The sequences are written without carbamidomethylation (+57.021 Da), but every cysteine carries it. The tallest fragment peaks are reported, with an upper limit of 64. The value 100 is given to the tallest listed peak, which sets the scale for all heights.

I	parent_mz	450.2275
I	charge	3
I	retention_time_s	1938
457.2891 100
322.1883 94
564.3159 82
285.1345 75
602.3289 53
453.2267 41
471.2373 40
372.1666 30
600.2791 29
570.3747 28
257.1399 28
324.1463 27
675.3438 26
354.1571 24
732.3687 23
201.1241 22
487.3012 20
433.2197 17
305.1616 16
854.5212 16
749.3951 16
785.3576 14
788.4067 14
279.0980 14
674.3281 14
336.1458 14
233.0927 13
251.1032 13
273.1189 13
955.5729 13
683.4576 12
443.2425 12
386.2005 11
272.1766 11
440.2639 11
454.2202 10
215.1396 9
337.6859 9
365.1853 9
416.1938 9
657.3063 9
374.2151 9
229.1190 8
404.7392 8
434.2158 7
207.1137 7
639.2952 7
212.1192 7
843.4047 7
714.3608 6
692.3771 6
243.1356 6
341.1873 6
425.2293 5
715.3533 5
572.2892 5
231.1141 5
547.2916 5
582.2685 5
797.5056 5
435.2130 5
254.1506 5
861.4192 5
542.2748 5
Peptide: HFSVEGQLEFR - 99%
Modifications: none | Calculated mass: 1347.6571 Da | Precursor mass error: +2.6 ppm | Precursor neutral mass: 1347.661 Da | Stretches of unproven order: H1-F2, L8-E9, F10-R11
Annotation: int(VE-CO) = 201.1241 | int(LE-CO) = 215.1396 | int(VE) = 229.1190 | int(LE) = 243.1356 | a2 = 257.1399 | b2 = 285.1345 | y2-NH3 = 305.1616 | y2 = 322.1883 | y5-H2O^2 = 337.6859 | b3-H2O = 354.1571 | b3 = 372.1666 | y3-H2O = 433.2197 | a4 = 443.2425 | b4-H2O = 453.2267 | b4 = 471.2373 | y4-NH3 = 547.2916 | y4 = 564.3159 | b5-H2O = 582.2685 | b5 = 600.2791 | b6-H2O = 639.2952 | b6 = 657.3063 | y5-NH3 = 675.3438 | y5 = 692.3771 | y6-NH3 = 732.3687 | y6 = 749.3951 | b7 = 785.3576 | y7-NH3 = 861.4192

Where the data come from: Sample origin: Galleria mellonella. The study asks whether wax worm (Galleria mellonella larva) saliva and its enzymes oxidize and depolymerize polyethylene. Saliva proteins were profiled by shotgun proteomics, and fractions from size exclusion and ion exchange chromatography were analysed to narrow down candidate oxidases. Experimental condition: material: saliva; time: larva; medium: beeswax. Proteins were cut into peptides with trypsin. Note that the instrument was Q Exactive HF.